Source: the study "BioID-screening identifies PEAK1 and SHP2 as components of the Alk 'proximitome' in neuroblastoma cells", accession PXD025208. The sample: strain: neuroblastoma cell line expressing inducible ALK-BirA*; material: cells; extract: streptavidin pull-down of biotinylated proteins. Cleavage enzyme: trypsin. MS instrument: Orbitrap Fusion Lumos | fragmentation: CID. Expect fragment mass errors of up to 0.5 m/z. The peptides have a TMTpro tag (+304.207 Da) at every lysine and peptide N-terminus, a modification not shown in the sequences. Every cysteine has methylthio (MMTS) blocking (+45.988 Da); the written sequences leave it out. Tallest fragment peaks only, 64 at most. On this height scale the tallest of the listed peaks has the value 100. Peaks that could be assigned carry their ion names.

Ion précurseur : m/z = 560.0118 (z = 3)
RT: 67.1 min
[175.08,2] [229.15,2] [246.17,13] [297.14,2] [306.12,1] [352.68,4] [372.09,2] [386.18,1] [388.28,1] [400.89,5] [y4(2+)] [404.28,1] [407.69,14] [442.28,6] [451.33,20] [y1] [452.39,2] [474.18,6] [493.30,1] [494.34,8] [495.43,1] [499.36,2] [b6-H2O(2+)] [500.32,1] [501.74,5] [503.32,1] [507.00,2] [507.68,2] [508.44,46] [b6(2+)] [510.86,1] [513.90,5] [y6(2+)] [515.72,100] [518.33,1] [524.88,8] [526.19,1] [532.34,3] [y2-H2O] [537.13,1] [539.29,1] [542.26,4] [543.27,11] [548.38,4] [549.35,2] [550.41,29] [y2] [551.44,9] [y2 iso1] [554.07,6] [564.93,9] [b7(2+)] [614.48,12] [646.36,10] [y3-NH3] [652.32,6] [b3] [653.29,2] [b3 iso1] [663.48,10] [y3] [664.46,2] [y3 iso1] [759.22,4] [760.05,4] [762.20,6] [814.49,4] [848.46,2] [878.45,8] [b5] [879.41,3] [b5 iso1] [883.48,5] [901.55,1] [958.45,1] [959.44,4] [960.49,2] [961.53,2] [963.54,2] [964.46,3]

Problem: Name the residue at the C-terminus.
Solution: That is lysine (K).

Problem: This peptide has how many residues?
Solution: It has 9 residues.

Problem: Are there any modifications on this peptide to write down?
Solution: No, none.

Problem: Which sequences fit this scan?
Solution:
  FSLPEHLVK, 99%

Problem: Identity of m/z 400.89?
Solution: m/z 400.89 corresponds to y4(2+), i.e. the last 4 residues (HLVK), charge 2+.

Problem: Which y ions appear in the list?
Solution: y1, y2, y3, y4 and y6.

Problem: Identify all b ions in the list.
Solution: b3, b5, b6 and b7.

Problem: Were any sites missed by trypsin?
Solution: No, none.